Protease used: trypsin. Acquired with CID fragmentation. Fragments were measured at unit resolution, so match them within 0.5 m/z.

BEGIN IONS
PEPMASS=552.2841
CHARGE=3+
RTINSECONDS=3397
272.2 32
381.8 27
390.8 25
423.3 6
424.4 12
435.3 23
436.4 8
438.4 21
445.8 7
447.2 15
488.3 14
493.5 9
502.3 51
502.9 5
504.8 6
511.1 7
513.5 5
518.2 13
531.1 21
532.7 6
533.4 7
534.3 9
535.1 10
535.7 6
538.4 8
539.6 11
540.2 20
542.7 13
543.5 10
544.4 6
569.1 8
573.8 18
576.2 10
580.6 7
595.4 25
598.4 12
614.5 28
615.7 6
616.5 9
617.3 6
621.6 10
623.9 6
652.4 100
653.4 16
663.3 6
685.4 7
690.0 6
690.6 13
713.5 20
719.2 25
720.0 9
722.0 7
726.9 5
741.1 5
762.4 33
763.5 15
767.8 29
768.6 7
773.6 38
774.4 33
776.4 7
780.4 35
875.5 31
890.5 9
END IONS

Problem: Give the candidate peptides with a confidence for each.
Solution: VIRDFMIQGGDFTR
Certainty: very strong, 99%

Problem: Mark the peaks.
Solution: 652.4 y6 | 502.3 b8 2+ | 780.4 y7 | 762.4 b6 | 875.5 b7 | 381.8 b6 2+ or y7-H2O 2+ | 595.4 y5 | 390.8 y7 2+ | 531.1 b9 2+ | 438.4 b7 2+ or y8-H2O 2+ | 653.4 y6 13C | 763.5 b6 13C | 447.2 y8 2+ | 690.6 b12 2+ | 493.5 b8-H2O 2+ | 538.4 y4 | 722.0 y12 2+ | 423.3 y3 | 741.1 b13 2+

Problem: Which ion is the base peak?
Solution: The signal at m/z 652.4 corresponds to y6, namely the last 6 residues (GGDFTR), charge 1+.

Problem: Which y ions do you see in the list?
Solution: y3, y4, y5, y6, y7, y8 and y12.

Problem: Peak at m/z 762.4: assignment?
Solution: At m/z 762.4 the ion is b6, which denotes the first 6 residues (VIRDFM), charge 1+.

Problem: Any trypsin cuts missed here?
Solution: Yes, 1; the enzyme did not cut after R3.